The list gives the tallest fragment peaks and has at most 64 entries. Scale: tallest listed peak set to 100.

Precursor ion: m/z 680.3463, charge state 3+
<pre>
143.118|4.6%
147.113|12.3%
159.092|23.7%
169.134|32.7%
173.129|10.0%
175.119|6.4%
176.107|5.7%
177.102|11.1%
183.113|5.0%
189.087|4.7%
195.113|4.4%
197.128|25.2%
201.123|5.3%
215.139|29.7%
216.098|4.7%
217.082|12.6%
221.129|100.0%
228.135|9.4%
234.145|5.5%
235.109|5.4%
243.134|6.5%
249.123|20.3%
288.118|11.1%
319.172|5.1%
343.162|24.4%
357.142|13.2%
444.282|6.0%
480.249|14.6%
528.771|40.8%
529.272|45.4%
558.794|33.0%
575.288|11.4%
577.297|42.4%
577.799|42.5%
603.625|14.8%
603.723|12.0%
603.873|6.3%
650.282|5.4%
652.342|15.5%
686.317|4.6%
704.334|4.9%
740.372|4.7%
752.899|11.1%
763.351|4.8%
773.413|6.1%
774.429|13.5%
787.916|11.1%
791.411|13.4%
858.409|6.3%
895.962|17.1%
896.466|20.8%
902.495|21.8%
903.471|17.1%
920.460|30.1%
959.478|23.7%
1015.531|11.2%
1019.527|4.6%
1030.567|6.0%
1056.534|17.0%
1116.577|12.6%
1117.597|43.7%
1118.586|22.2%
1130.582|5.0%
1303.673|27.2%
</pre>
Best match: TFSEASIWSQQSSRPSLK
Conf.: 90%
Mods: none | Molecular formula: C89H139N25O30 | Mass error: +2.5 ppm | Intensity explained: 32% | Organism: Mus musculus
Peak annotations: 221.129 (a2) | 1117.597 (y10) | 1303.673 (y11) | 159.092 (W immonium) | 902.495 (y8) | 896.466 (y16(2+) 13C) | 249.123 (b2) | 895.962 (y16(2+)) | 652.342 (y11(2+)) | 147.113 (y1) | 787.916 (y14(2+)) | 288.118 (internal SEA) | 1030.567 (y9) | 444.282 (y4)

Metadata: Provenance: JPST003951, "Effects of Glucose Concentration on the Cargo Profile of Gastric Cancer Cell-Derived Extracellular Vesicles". The sample was obtained from Mus musculus. EVs isolated from conditioned media of GAN-KP cells; proteins analysed by LC-MS/MS on a Q Exactive and searched against SwissProt Mus musculus. Sample details: strain: GAN-KP gastric cancer cells; material: extracellular vesicles from conditioned medium. Enzymatic digestion was performed using trypsin. Data were collected on Q Exactive.